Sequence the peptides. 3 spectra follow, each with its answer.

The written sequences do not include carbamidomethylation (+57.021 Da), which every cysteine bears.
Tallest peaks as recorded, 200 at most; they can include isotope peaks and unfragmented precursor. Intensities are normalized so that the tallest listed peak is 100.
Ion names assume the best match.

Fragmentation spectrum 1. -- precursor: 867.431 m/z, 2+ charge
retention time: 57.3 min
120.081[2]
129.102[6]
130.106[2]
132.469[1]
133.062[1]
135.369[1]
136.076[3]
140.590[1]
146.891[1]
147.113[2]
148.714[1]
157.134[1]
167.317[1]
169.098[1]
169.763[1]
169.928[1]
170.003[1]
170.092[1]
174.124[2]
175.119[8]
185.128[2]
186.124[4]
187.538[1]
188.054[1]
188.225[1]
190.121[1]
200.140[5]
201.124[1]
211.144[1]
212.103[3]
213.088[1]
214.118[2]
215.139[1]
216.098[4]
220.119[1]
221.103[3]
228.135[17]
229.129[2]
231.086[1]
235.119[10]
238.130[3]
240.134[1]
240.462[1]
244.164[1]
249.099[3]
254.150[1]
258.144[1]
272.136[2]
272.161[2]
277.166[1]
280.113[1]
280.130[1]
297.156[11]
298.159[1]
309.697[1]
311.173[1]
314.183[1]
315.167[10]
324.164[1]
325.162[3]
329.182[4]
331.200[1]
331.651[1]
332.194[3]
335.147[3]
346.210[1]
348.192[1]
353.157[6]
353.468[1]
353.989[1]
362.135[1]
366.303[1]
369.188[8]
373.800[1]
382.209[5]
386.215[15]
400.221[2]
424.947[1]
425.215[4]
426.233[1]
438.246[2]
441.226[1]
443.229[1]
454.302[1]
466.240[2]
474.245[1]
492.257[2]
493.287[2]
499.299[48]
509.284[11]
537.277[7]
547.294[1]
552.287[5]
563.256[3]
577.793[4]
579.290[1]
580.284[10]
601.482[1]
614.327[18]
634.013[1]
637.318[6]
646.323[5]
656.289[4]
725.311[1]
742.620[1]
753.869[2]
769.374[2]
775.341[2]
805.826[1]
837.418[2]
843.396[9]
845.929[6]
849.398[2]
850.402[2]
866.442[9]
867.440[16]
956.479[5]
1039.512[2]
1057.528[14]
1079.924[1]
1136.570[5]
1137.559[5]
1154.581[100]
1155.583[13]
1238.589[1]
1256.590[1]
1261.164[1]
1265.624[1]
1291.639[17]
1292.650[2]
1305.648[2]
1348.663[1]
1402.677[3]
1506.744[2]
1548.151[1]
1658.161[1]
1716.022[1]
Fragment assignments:
| m/z | ion |
|---|---|
| 175.119 | y1 |
| 200.140 | a2 |
| 201.124 | int. LS |
| 211.144 | int. LP |
| 212.103 | int. PN |
| 215.139 | int. TL |
| 216.098 | int. SQ |
| 228.135 | b2 |
| 235.119 | int. HP |
| 272.136 | y2-17 |
| 297.156 | b3-18 |
| 298.159 | b3-18 M+1 |
| 311.173 | int. LSQ-18 |
| 315.167 | b3 |
| 329.182 | int. LSQ |
| 335.147 | int. SQH-18 |
| 353.157 | int. SQH |
| 369.188 | y3-17 |
| 386.215 | y3 |
| 425.215 | b4-18 |
| 426.233 | int. PTLN |
| 443.229 | b4 |
| 466.240 | int. LSQH |
| 499.299 | y4 |
| 552.287 | a5 |
| 563.256 | b5-17 |
| 577.793 | y10^2 |
| 580.284 | b5 |
| 614.327 | y5 |
| 637.318 | y11-18^2 |
| 646.323 | y11^2 |
| 656.289 | int. PTLNDD |
| 753.869 | y13^2 |
| 843.396 | y7 |
| 956.479 | y8 |
| 1039.512 | y9-18 |
| 1057.528 | y9 |
| 1136.570 | y10-18 |
| 1137.559 | y10-17 |
| 1154.581 | y10 |
| 1155.583 | y10 M+1 |
| 1291.639 | y11 |
| 1292.650 | y11 M+1 |
| 1402.677 | y12-17 |
| 1506.744 | y13 |
Proposed peptide: [Carbamyl]-ALSQHPTLNDDLPNR
Assignment confidence: high
Next best: none found
Cleavages seen: 11 of 14
Taxon: Homo sapiens

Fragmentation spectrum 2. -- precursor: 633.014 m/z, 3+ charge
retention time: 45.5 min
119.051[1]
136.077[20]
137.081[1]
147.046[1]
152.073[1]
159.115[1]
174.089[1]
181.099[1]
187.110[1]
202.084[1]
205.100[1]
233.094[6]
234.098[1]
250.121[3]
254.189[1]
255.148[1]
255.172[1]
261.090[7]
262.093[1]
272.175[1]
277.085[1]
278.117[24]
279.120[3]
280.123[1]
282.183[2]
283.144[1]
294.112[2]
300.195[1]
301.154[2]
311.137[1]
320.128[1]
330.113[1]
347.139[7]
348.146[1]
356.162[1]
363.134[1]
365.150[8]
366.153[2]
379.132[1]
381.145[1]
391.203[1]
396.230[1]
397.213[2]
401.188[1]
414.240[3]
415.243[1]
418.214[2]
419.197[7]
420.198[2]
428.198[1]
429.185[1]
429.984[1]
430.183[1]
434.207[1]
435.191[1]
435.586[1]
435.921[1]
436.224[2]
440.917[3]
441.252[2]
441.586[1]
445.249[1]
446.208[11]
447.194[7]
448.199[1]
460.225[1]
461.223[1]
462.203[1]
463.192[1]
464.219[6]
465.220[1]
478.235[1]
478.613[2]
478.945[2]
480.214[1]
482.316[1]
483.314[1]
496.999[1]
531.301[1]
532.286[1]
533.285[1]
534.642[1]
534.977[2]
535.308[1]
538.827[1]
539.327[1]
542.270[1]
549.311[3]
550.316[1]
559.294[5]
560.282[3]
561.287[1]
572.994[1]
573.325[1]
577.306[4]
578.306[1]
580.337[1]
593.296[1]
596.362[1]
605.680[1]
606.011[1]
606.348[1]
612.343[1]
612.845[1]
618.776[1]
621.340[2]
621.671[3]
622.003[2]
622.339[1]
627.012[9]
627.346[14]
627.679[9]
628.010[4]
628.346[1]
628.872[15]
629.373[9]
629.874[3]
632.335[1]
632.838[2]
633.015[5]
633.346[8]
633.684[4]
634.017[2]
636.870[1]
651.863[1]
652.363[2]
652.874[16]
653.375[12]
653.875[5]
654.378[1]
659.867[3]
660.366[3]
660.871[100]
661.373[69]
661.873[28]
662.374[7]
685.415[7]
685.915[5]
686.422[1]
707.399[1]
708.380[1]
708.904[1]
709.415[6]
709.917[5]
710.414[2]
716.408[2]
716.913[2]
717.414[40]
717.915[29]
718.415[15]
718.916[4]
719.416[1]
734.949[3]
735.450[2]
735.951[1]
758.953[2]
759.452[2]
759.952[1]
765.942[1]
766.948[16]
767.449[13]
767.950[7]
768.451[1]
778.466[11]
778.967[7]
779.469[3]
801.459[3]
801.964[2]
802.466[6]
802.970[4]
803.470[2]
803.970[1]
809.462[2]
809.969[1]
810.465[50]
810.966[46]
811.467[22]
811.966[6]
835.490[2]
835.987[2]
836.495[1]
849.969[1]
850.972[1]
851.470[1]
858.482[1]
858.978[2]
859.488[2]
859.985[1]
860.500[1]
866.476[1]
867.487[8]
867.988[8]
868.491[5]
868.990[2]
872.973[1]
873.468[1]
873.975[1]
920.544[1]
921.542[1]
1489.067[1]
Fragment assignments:
| m/z | ion |
|---|---|
| 136.077 | imm Y |
| 137.081 | imm Y M+1 |
| 159.115 | int. SV-28 |
| 174.089 | int. NS-28 |
| 187.110 | int. SV |
| 202.084 | int. NS |
| 250.121 | a2 |
| 255.148 | y2-17 |
| 261.090 | b2-17 |
| 262.093 | b2-17 M+1 |
| 272.175 | y2 |
| 278.117 | b2 |
| 279.120 | b2 M+1 |
| 280.123 | b2 M+2 |
| 282.183 | int. SVI-18 |
| 283.144 | int. NSV-18 |
| 300.195 | int. SVI |
| 301.154 | int. NSV |
| 347.139 | b3-18 |
| 365.150 | b3 |
| 366.153 | b3 M+1 |
| 414.240 | int. NSVI |
| 415.243 | int. NSVI M+1 |
| 436.224 | a4 |
| 446.208 | b4-18 |
| 447.194 | b4-17 |
| 448.199 | b4-17 M+1 |
| 464.219 | b4 |
| 465.220 | b4 M+1 |
| 482.316 | y4 |
| 483.314 | y4 M+1 |
| 538.827 | y9^2 |
| 539.327 | y9^2 M+1 |
| 549.311 | a5 |
| 550.316 | a5 M+1 |
| 559.294 | b5-18 |
| 560.282 | b5-17 |
| 561.287 | b5-17 M+1 |
| 577.306 | b5 |
| 578.306 | b5 M+1 |
| 596.362 | y5 |
| 612.343 | y10^2 |
| 612.845 | y10^2 M+1 |
| 627.012 | p-18^3 |
| 627.346 | p-17^3 |
| 627.679 | p-17^3 M+1 |
| 628.010 | p-17^3 M+2 |
| 628.346 | p-17^3 M+3 |
| 628.872 | y11-64^2 |
| 629.373 | y11-64^2 M+1 |
| 629.874 | y11-64^2 M+2 |
| 633.015 | p^3 |
| 633.346 | p^3 M+1 |
| 633.684 | p^3 M+2 |
| 634.017 | p^3 M+3 |
| 652.363 | y11-17^2 |
| 660.871 | y11^2 |
| 661.373 | y11^2 M+1 |
| 661.873 | y11^2 M+2 |
| 662.374 | y11^2 M+3 |
| 685.415 | y12-64^2 |
| 685.915 | y12-64^2 M+1 |
| 686.422 | y12-64^2 M+2 |
| 708.904 | y12-17^2 |
| 717.414 | y12^2 |
| 717.915 | y12^2 M+1 |
| 718.415 | y12^2 M+2 |
| 718.916 | y12^2 M+3 |
| 734.949 | y13-64^2 |
| 735.450 | y13-64^2 M+1 |
| 735.951 | y13-64^2 M+2 |
| 766.948 | y13^2 |
| 767.449 | y13^2 M+1 |
| 767.950 | y13^2 M+2 |
| 768.451 | y13^2 M+3 |
| 778.466 | y14-64^2 |
| 778.967 | y14-64^2 M+1 |
| 779.469 | y14-64^2 M+2 |
| 801.459 | y14-18^2 |
| 801.964 | y14-18^2 M+1 |
| 810.465 | y14^2 |
| 810.966 | y14^2 M+1 |
| 811.467 | y14^2 M+2 |
| 811.966 | y14^2 M+3 |
| 835.490 | y15-64^2 |
| 835.987 | y15-64^2 M+1 |
| 836.495 | y15-64^2 M+2 |
| 858.482 | y15-18^2 |
| 858.978 | y15-17^2 |
| 867.487 | y15^2 |
| 867.988 | y15^2 M+1 |
| 868.491 | y15^2 M+2 |
| 868.990 | y15^2 M+3 |
| 920.544 | y8 |
| 921.542 | y8 M+1 |
Proposed peptide: YNSVIPM[Oxidation]RPLNNPLPR
Assignment confidence: high
Next best: none found
Cleavages seen: 11 of 15
Taxon: Homo sapiens

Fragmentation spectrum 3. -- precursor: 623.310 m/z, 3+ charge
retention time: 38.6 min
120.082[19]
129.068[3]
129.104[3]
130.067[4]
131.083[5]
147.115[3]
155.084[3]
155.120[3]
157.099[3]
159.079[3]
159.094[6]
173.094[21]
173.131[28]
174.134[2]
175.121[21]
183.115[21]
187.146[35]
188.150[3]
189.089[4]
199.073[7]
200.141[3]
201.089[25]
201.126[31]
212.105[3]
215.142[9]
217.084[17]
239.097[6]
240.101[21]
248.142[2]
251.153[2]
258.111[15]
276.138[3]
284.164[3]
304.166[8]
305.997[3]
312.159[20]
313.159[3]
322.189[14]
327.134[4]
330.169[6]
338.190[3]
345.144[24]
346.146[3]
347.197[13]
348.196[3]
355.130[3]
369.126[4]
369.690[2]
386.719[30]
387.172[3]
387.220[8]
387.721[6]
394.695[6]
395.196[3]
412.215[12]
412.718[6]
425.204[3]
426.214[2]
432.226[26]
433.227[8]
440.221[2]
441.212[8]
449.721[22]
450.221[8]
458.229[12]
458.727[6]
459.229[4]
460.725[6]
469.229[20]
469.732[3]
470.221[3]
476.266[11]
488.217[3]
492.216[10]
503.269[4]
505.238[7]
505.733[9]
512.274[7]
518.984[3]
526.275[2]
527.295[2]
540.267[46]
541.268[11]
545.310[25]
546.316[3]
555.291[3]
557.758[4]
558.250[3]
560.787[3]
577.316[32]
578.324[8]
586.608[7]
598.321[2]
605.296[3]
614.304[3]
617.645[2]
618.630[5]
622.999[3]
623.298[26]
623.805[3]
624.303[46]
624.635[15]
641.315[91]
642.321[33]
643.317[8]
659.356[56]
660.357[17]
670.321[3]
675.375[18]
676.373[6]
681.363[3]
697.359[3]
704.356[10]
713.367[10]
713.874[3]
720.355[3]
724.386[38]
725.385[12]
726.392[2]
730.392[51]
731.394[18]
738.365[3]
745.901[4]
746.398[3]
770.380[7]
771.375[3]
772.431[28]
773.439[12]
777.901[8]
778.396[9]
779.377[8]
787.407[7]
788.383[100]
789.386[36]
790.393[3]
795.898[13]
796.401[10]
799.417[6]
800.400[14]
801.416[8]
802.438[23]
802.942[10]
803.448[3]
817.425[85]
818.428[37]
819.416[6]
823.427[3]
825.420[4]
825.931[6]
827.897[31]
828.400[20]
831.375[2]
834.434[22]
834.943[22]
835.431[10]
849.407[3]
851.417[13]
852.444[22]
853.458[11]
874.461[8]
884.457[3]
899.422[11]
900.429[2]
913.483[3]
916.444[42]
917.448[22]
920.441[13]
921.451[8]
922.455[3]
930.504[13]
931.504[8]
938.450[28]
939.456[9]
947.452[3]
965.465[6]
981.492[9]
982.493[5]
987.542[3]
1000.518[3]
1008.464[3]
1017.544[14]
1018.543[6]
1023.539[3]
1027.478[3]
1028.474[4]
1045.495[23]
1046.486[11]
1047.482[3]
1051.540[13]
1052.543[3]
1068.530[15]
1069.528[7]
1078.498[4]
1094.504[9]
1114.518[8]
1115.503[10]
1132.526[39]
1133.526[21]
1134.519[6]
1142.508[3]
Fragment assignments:
| m/z | ion |
|---|---|
| 120.082 | imm F |
| 173.094 | a2 |
| 175.121 | y1 |
| 201.089 | b2 |
| 304.166 | y2 |
| 348.196 | int. FSL |
| 426.214 | b7^2 |
| 432.226 | y3 |
| 433.227 | y3 M+1 |
| 460.725 | b8-18^2 |
| 526.275 | b9^2 |
| 527.295 | y4-18 |
| 545.310 | y4 |
| 546.316 | y4 M+1 |
| 560.787 | b10-18^2 |
| 617.645 | p-17^3 |
| 659.356 | y5 |
| 660.357 | y5 M+1 |
| 713.367 | y6-17 |
| 730.392 | y6 |
| 731.394 | y6 M+1 |
| 745.901 | y13-64^2 |
| 746.398 | y13-64^2 M+1 |
| 777.901 | y13^2 |
| 799.417 | y7-18 |
| 800.400 | y7-17 |
| 802.438 | y14-64^2 |
| 802.942 | y14-64^2 M+1 |
| 803.448 | y14-64^2 M+2 |
| 817.425 | y7 |
| 818.428 | y7 M+1 |
| 823.427 | a7 |
| 825.931 | y14-17^2 |
| 834.434 | y14^2 |
| 834.943 | y14^2 M+1 |
| 851.417 | b7 |
| 913.483 | y8-17 |
| 920.441 | b8-18 |
| 921.451 | b8-18 M+1 |
| 922.455 | b8-18 M+2 |
| 930.504 | y8 |
| 931.504 | y8 M+1 |
| 938.450 | b8 |
| 939.456 | b8 M+1 |
| 987.542 | b9-64 |
| 1000.518 | y9-17 |
| 1017.544 | y9 |
| 1018.543 | y9 M+1 |
| 1023.539 | a9 |
| 1051.540 | b9 |
| 1052.543 | b9 M+1 |
Proposed peptide: AEIM[Oxidation]RSFSLSANLQER
Assignment confidence: high
Next best: none found
Cleavages seen: 11 of 15
Taxon: Homo sapiens

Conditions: The biological source of the sample is Homo sapiens. The proteins underwent trypsin digestion. Fragmentation | HCD.